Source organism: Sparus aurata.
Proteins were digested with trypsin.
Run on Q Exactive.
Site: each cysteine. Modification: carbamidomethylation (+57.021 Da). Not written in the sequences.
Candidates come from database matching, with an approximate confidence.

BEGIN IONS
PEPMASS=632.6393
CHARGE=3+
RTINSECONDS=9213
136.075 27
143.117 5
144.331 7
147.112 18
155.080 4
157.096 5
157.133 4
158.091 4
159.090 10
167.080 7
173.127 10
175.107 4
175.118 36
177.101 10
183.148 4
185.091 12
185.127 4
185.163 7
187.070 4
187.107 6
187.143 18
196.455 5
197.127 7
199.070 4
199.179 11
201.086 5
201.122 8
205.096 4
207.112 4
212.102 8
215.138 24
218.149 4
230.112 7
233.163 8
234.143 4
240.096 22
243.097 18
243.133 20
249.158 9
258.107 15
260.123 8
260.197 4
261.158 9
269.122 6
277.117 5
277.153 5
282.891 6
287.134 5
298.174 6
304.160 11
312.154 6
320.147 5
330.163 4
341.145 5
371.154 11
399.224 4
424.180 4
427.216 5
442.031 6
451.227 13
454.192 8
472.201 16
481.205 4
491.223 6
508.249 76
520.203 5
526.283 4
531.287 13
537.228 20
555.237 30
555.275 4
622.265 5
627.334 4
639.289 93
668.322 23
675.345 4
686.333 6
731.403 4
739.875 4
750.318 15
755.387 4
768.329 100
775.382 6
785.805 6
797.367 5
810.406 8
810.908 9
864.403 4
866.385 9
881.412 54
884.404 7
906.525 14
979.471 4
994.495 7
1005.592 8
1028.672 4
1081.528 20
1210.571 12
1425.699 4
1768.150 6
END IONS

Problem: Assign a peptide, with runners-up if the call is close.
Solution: [Acetyl]-AEQTTLESLLEMGFER, firm

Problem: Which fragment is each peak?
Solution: 158.091 (y1-17), 173.127 (SL-28 internal), 175.118 (y1), 177.101 (GF-28 internal), 187.143 (TL-28 internal), 197.127 (TL-18 internal), 201.122 (SL internal), 205.096 (GF internal), 212.102 (QT-18 internal), 215.138 (TL internal), 230.112 (QT internal), 240.096 (EQ-18 internal), 243.097 (b2), 243.133 (LE internal), 258.107 (EQ internal), 277.117 (FE internal), 287.134 (y2-17), 304.160 (y2), 312.154 (LES-18 internal), 320.147 (y5^2+), 330.163 (LES internal), 371.154 (b3), 451.227 (y3), 454.192 (b4-18), 472.201 (b4), 491.223 (y4-17), 508.249 (y4), 555.237 (b5-18), 622.265 (y5-17), 639.289 (y5), 668.322 (b6-18), 686.333 (b6), 750.318 (y6-18), 768.329 (y6), 797.367 (b7-18), 881.412 (y7), 994.495 (y8), 1081.528 (y9), 1210.571 (y10)

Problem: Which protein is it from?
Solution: UBX domain protein 1 (ubxn1, A0A671WJR7), residues 2 to 17.

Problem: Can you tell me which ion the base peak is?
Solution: Ion: y6. m/z: 768.329. Corresponds to the last 6 residues (EMGFER), charge 1+.

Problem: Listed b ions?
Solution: b2, b3, b4 and b6.

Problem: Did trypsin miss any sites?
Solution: No.